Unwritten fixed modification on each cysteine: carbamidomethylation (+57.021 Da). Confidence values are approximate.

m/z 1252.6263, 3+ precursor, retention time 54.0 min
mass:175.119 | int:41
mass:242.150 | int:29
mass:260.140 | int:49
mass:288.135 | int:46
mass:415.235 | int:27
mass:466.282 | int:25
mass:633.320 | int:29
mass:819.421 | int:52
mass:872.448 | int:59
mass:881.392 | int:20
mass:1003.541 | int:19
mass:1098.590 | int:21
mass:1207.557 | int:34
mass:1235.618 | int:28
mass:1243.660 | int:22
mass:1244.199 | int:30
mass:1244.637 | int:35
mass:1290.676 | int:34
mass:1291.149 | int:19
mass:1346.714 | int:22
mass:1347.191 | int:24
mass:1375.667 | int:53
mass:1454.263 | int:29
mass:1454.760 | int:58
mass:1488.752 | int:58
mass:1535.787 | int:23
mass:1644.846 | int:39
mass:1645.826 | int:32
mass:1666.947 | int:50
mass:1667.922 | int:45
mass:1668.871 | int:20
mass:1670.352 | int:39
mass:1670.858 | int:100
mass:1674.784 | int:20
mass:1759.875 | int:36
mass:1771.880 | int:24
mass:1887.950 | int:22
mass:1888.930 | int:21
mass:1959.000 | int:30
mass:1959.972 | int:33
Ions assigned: y(1) +R = 175.12, y(8) = 872.45, y(16) = 1666.95, y(24)^2 = 1346.71, y(26)^2 +SQ = 1454.26, y(27)^2 +Y = 1535.79, y(30)^2 +PAT = 1670.35, b(2) +TW = 288.14, a(2) = 260.14, y(26)^2+i = 1454.76, y(30)^2+i = 1670.86
Potential peptides:
1) TWEPATYSQLQQQCRPDPLTGLSLLPLSEEAAR	90%
Mods: only the fixed ones
Formula: C164H259N45O54S
Error: -1.4 ppm
Protein: Plectin (PLEC, A0A3Q1MRS3)
Protein positions: 3351-3383
Taxon: Bos taurus
Observed mass: 3754.857 Da

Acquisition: Origin (species): Bos taurus. Sample conditions: strain: Holstein; material: rumen epithelium. Digestion was done with trypsin. Instrument: Q Exactive HF, HCD.